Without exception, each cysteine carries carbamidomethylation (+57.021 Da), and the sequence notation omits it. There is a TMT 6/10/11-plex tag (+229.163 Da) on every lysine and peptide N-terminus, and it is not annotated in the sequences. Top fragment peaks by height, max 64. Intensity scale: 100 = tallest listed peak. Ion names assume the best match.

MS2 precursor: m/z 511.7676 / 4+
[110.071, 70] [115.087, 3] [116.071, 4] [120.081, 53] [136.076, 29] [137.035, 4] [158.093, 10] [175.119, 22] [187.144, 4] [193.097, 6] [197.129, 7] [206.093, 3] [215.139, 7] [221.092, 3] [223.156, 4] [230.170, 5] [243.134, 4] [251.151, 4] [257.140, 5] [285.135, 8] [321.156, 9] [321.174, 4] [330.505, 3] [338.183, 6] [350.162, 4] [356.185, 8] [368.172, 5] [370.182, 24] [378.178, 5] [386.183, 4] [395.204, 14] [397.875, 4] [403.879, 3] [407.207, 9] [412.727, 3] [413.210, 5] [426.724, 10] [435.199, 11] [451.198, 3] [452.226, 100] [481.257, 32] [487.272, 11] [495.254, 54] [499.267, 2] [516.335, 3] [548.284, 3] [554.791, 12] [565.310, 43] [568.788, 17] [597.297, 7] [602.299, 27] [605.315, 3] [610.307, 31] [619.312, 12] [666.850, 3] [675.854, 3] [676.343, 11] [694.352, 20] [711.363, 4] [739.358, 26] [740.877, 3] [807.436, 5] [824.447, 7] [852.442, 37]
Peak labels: {"y1 +R": 175.119, "y2 +Y": 338.183, "y3 +G": 395.204, "y4 +G": 452.226, "y5 +L": 565.310, "y6 +E": 694.352, "y7 +L": 807.436, "b3 +AAD": 487.272, "b4 +D": 602.299, "b5 +H": 739.358, "b5(2+)": 370.182, "b6 +L": 852.442, "b6(2+)": 426.724, "b7(2+) +H": 495.254, "b7(3+)": 330.505, "b8(2+) +F": 568.788, "b9(2+) +T": 619.312, "b9(3+)": 413.210, "b10(2+) +L": 675.854, "y1-NH3": 158.093, "y2-NH3": 321.156, "y3-NH3": 378.178, "y4-NH3": 435.199, "y5-NH3": 548.284, "y6-H2O": 676.343, "b9-H2O(2+)": 610.307, "b10-H2O(2+)": 666.850, "a5": 711.363, "a6": 824.447, "int TL-CO": 187.144, "int GY-CO": 193.097, "int TL-H2O": 197.129, "int TL": 215.139, "int GY": 221.092, "int HL-CO": 223.156, "int LE": 243.134, "int HL": 251.151, "int HF-CO": 257.140, "int HF": 285.135, "int HFT-H2O": 368.172, "int HFT": 386.183, "int LHFT": 499.267, "immonium H": 110.071, "immonium F": 120.081, "immonium Y": 136.076, "intact tag": 230.170}
Sequence: AADDHLHFTLELGGYR
Assignment confidence: 0.99
PTMs: only the fixed ones | Formula: C89[13C]4H139N24[15N]O27 | Calculated monoisotopic mass: 2043.0377 Da | Intensity explained: 87% | Bonds covered: 13 of 15 | From protein: Single-stranded nucleic acid binding R3H (Synpcc7942_1618, Q31MS1) | Species: Synechococcus elongatus | Neutral mass: 2043.041 Da

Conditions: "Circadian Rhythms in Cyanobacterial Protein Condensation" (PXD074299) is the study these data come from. The sample analysed here came from Synechococcus elongatus PCC 7942 = FACHB-805. The sample: strain: PCC 7942; time: dawn; extract: soluble supernatant fraction. Protease: trypsin. Data were collected with HCD fragmentation on Orbitrap Fusion Lumos.